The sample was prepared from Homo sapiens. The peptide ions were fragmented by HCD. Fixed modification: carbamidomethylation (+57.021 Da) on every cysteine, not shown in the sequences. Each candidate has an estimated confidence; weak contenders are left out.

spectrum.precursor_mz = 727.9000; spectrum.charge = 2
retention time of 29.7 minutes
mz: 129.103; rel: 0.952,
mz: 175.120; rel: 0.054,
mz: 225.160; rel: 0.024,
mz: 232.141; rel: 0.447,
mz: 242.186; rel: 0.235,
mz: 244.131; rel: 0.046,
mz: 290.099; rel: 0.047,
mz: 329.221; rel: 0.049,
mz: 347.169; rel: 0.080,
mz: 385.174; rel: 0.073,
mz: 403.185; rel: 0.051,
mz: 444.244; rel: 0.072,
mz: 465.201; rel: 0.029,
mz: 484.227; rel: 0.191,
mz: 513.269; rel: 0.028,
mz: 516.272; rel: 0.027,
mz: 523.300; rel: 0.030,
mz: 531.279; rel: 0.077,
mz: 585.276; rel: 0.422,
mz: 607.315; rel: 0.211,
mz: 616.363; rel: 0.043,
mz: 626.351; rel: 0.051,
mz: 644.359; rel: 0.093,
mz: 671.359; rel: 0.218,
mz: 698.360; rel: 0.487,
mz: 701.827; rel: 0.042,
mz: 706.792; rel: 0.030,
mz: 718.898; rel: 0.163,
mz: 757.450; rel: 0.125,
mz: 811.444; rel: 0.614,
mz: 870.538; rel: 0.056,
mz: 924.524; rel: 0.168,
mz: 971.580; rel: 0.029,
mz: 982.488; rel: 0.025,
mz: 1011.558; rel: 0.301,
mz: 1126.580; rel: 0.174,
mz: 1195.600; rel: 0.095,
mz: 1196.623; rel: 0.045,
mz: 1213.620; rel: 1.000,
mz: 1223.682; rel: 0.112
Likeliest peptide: IKSDSILLTHDGR
Est. probability: 99%
Mods: none
Calculated mass: 1453.7889 Da
Mass error: -2.4 ppm
Protein: Serine/threonine-protein kinase PAK 4 (PAK4, O96013)
Fragment annotation:
  175.120 y1
  225.160 b2-NH3
  232.141 y2
  242.186 b2
  290.099 int. SDS
  329.221 b3
  347.169 y3
  403.185 int. SDSI
  444.244 b4
  484.227 y4
  513.269 b5-H2O
  531.279 b5
  585.276 y5
  607.315 y11 2+
  626.351 b6-H2O
  644.359 b6
  671.359 y12 2+
  698.360 y6
  718.898 precursor-H2O 2+
  757.450 b7
  811.444 y7
  870.538 b8
  924.524 y8
  971.580 b9
  1011.558 y9
  1126.580 y10
  1195.600 y11-H2O
  1213.620 y11
  1223.682 b11